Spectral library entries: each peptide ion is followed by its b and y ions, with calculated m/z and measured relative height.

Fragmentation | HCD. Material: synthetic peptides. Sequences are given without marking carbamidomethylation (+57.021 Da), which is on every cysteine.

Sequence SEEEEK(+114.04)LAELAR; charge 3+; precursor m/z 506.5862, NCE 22
m/z=175.119, ab=6, ann=y1+
m/z=217.082, ab=54, ann=b2+
m/z=244.645, ab=2, ann=y4++
m/z=246.156, ab=15, ann=y2+
m/z=280.164, ab=12, ann=y5++
m/z=336.706, ab=8, ann=y6++
m/z=346.124, ab=10, ann=b3+
m/z=359.240, ab=33, ann=y3+
m/z=423.677, ab=13, ann=b6++
m/z=457.775, ab=11, ann=y7++
m/z=475.167, ab=8, ann=b4+
m/z=480.219, ab=13, ann=b7++
m/z=488.283, ab=85, ann=y4+
m/z=515.738, ab=16, ann=b8++
m/z=522.296, ab=9, ann=y8++
m/z=559.320, ab=100, ann=y5+
m/z=580.259, ab=8, ann=b9++
m/z=586.817, ab=12, ann=y9++
m/z=604.210, ab=16, ann=b5+
m/z=636.801, ab=2, ann=b10++
m/z=651.338, ab=77, ann=y10++
m/z=672.404, ab=23, ann=y6+
m/z=715.860, ab=4, ann=y11++
m/z=846.348, ab=15, ann=b6+
m/z=914.542, ab=1, ann=y7+
m/z=959.432, ab=8, ann=b7+
m/z=1030.469, ab=3, ann=b8+
m/z=1159.511, ab=2, ann=b9+

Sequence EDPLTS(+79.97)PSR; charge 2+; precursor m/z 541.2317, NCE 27
m/z=175.119, ab=13, ann=y1+
m/z=245.077, ab=9, ann=b2+
m/z=262.151, ab=2, ann=y2+
m/z=342.130, ab=3, ann=b3+
m/z=359.204, ab=17, ann=y3+
m/z=419.197, ab=100, ann=y7++
m/z=476.710, ab=4, ann=y8++
m/z=526.202, ab=12, ann=y4+
m/z=627.250, ab=21, ann=y5+
m/z=740.334, ab=6, ann=y6+
m/z=837.387, ab=20, ann=y7+

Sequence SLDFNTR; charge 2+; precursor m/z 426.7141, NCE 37
m/z=175.119, ab=22, ann=y1+
m/z=201.123, ab=19, ann=b2+
m/z=276.167, ab=9, ann=y2+
m/z=316.150, ab=4, ann=b3+
m/z=390.210, ab=14, ann=y3+
m/z=537.278, ab=68, ann=y4+
m/z=652.305, ab=100, ann=y5+
m/z=765.389, ab=3, ann=y6+